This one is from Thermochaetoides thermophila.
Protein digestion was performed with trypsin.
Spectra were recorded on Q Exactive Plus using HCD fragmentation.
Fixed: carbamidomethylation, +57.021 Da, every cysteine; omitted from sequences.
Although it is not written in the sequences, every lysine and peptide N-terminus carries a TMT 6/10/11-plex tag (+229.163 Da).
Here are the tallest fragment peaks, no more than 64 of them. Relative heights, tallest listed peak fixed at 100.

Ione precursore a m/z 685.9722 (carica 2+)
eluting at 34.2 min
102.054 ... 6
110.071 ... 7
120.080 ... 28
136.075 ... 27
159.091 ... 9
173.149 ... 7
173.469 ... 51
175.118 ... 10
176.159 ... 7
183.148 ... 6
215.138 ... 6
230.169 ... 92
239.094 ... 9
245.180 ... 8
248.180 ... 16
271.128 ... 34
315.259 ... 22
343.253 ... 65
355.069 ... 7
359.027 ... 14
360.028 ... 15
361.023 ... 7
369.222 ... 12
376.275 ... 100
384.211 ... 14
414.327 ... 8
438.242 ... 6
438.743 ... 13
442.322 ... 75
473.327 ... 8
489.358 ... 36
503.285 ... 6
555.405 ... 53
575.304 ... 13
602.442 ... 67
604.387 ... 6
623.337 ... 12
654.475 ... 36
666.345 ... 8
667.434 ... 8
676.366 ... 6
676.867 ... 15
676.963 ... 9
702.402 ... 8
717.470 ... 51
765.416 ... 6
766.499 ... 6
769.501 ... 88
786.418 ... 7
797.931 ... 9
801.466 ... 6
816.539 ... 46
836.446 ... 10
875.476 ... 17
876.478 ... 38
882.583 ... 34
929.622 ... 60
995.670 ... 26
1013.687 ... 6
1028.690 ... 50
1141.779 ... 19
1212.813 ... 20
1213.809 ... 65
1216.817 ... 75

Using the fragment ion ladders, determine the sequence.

The precursor is at m/z 685.9722, its charge is 2+, and its neutral mass is 1369.930 Da.

The y series goes from the C-terminus, and its starting value is water plus a proton (19.018):
y1 376.275: +357.257 = K(+229.16)
y2 489.358: +113.083 = L/I
y3 602.442: +113.084 = L/I
y4 717.470: +115.028 = D
y5 816.539: +99.069 = V
y6 929.622: +113.083 = L/I
y7 1028.690: +99.068 = V
From the last y ion to the whole peptide (MH+): 342.25 = L/I with the terminal +229.16

b-ion ladder, read starting at the N-terminus, from a single proton (1.007):
b1 343.253: +342.246 = L/I with the terminal +229.16
b2 442.322: +99.069 = V
b3 555.405: +113.083 = L/I
b4 654.475: +99.070 = V
b5 769.501: +115.026 = D
b6 882.583: +113.082 = L/I
b7 995.670: +113.087 = L/I
Final b -> MH+ less water: 357.26 = K(+229.16)

The spectrum is assigned to LVLVDLIK, calculated mass 1369.931 Da. The steps do not tell L from I, so the letters chosen there are not shown by the ladders.

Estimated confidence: near certain, 99%
Ion assignments:
230.169	intact tag
315.259	a1
343.253	b1
376.275	y1
414.327	a2
442.322	b2
489.358	y2
555.405	b3
602.442	y3
654.475	b4
676.963	prec-18^2
717.470	y4
769.501	b5
816.539	y5
882.583	b6
929.622	y6
995.670	b7
1028.690	y7